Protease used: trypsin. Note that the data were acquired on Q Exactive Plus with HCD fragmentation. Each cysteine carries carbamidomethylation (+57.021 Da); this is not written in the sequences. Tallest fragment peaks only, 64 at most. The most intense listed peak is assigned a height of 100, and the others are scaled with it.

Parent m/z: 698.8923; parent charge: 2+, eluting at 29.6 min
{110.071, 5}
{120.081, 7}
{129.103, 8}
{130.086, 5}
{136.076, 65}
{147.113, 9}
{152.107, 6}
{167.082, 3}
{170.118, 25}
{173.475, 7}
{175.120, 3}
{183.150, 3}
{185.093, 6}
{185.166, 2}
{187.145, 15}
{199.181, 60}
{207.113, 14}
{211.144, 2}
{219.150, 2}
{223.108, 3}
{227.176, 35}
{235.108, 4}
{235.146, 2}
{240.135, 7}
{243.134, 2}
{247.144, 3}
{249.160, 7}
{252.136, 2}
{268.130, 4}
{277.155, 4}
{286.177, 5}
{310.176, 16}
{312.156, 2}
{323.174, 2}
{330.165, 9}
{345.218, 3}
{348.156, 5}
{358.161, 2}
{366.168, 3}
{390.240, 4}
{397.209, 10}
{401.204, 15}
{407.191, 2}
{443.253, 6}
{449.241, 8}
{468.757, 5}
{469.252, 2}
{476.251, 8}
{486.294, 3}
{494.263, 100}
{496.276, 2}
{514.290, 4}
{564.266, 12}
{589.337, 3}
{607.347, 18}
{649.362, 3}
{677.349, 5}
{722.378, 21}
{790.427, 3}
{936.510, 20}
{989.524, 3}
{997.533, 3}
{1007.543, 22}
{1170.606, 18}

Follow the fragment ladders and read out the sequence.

A neutral mass of 1395.770 Da follows from the precursor at m/z 698.8923 with charge 2+.

Here is the y series, read from the C-terminus and starting from water plus a proton (19.018):
y1 147.113: +128.095 = K
y2 310.176: +163.063 = Y
y3 397.209: +87.033 = S
y4 494.263: +97.054 = P
y5 607.347: +113.084 = L/I
y6 722.378: +115.031 = D
y 936.510: +214.132 = a gap, perhaps L/I + T
y 1007.543: +71.033 = A
y 1170.606: +163.063 = Y
How far from the last y ion to MH+? 226.17 = perhaps L/I + L/I

b series read N-terminus first; origin at a proton (1.007):
b2 227.176: +226.169 = perhaps L/I + L/I
b3 390.240: +163.064 = Y

So far the sequence reads <226.169>YA<214.132>DLPSYK, with masses in place of the unread parts. Any L could be I.

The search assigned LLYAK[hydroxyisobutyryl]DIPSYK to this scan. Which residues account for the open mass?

LL accounts for the 226.169 gap (calc. 226.168).
K[hydroxyisobutyryl] accounts for the 214.132 gap (calc. 214.132).
Whole peptide: calculated 1395.765 Da, measured 1395.770.

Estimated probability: 90%
Assigned peaks: y4 at 494.263, Imm-Y at 136.076, a2 at 199.181, b2 at 227.176, y8 at 1007.543, y6 at 722.378, y7 at 936.510, y5 at 607.347, y9 at 1170.606, y2 at 310.176, internal AK[hydroxyisobutyryl]D at 401.204, internal YA-CO at 207.113, internal YAK[hydroxyisobutyryl]D at 564.266, y3 at 397.209, internal K[hydroxyisobutyryl]D at 330.165, y1 at 147.113, y4-H2O at 476.251, y1-H2O at 129.103, internal YAK[hydroxyisobutyryl] at 449.241, internal LY-CO at 249.160, internal PS at 185.093, internal K[hydroxyisobutyryl]DI at 443.253, internal AK[hydroxyisobutyryl] at 286.177, y1-NH3 at 130.086, internal PSY at 348.156, y7^2 at 468.757, b3 at 390.240, internal YA at 235.108, internal AK[hydroxyisobutyryl]DI at 514.290, internal LY at 277.155, internal PS-H2O at 167.082, y5-H2O at 589.337, internal IP-CO at 183.150, y8-H2O at 989.524, internal IP at 211.144